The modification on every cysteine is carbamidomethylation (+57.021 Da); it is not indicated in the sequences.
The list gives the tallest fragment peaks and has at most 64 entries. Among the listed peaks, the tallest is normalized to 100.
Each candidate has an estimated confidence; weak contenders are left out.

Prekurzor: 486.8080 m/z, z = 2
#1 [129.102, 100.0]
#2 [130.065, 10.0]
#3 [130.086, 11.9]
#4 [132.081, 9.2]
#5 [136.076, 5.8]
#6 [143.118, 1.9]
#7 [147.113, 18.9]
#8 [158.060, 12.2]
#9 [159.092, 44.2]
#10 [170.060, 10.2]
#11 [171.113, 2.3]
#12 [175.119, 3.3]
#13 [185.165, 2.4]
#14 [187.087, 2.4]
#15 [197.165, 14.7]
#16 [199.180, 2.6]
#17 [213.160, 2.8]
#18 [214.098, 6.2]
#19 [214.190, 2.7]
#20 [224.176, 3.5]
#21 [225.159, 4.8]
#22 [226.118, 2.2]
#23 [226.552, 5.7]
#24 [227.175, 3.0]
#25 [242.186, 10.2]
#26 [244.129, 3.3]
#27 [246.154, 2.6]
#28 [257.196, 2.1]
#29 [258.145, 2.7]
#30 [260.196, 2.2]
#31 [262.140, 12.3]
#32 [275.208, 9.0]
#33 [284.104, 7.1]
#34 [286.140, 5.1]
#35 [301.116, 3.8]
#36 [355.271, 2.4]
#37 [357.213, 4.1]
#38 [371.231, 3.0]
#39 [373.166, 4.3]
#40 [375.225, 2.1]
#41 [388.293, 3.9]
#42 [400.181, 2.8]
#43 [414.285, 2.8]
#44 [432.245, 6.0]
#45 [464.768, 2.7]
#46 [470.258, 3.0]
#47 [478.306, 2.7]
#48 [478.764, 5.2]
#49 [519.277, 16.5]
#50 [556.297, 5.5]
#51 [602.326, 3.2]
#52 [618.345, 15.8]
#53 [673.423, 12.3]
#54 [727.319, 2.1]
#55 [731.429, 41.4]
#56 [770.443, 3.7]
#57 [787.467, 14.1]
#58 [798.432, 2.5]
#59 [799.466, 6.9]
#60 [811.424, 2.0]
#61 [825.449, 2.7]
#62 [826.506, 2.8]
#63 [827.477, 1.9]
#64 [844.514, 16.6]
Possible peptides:
1. KIIVSGIDK	0.99
Mods: none | Calculated mass: 971.6015 Da | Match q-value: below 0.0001 | From protein: Large ribosomal subunit protein uL6 (rplF, H9UD82) | Location: 137-145 | Observed mass: 971.601 Da | Specificity: one end was not made by the enzyme | Order taken from the database: none
Labelled peaks: 129.102 = y(1)-H2O | 130.086 = y(1)-NH3 | 147.113 = y(1) | 214.190 = a(2) | 224.176 = b(2)-H2O | 225.159 = b(2)-NH3 | 242.186 = b(2) | 244.129 = y(2)-H2O | 258.145 = internal SGI | 262.140 = y(2) | 286.140 = internal GID | 355.271 = b(3) | 357.213 = y(3)-H2O | 375.225 = y(3) | 432.245 = y(4) | 519.277 = y(5) | 618.345 = y(6) | 731.429 = y(7) | 826.506 = b(8) | 844.514 = y(8)

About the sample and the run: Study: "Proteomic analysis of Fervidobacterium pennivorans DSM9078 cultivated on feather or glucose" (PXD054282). Sample from Fervidobacterium pennivorans DSM 9078. Sample conditions: strain: DSM 9078; genome: CP003260. Enzyme: trypsin. Run on Orbitrap Exploris 480.